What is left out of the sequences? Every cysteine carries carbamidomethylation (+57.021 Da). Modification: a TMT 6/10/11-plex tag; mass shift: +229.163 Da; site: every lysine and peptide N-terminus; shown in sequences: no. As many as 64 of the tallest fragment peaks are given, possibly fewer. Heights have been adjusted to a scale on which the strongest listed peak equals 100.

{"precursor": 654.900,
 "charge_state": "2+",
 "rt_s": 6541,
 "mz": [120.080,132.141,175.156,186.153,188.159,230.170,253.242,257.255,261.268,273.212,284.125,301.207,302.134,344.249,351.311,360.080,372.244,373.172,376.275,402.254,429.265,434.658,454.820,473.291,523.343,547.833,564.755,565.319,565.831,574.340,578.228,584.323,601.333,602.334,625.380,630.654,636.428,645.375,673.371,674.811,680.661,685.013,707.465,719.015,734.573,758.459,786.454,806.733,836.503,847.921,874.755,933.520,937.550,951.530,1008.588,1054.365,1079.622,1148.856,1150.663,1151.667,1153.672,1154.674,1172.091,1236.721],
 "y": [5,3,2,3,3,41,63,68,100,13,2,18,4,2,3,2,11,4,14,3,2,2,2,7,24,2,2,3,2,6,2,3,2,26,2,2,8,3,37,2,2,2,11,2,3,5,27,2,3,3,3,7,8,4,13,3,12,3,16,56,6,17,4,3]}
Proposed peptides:
#1 AATEAIFK - 0.99
Calculated monoisotopic mass: 1307.7855 Da
Intensity explained: 42%
Precursor neutral mass: 1307.785 Da
Stretches of unproven order: none
What each peak is:
230.170 → cleaved tag
673.371 → b(5)
786.454 → b(6)
602.334 → b(4)
523.343 → y(2)
301.207 → b(1)
376.275 → y(1)
1008.588 → y(7)
273.212 → a(1)
372.244 → b(2)
707.465 → y(4)
636.428 → y(3)
937.550 → y(6)
473.291 → b(3)
933.520 → b(7)
574.340 → a(4)
758.459 → a(6)
120.080 → imm F
302.134 → int ATE
373.172 → int ATEA
836.503 → y(5)
645.375 → a(5)
584.323 → b(4)-H2O
284.125 → int ATE-H2O
344.249 → a(2)

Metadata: Taxon: Mytilus galloprovincialis. Conditions of this sample: run type: fraction series; material: gills; mixed conditions: control, solvent control (acetone) and TDCPP 10 µg/L at 7 and 28 days; extract: high pH reversed-phase peptide fraction; fraction: fraction 5. Proteolysis: trypsin. Acquired on LTQ Orbitrap Elite.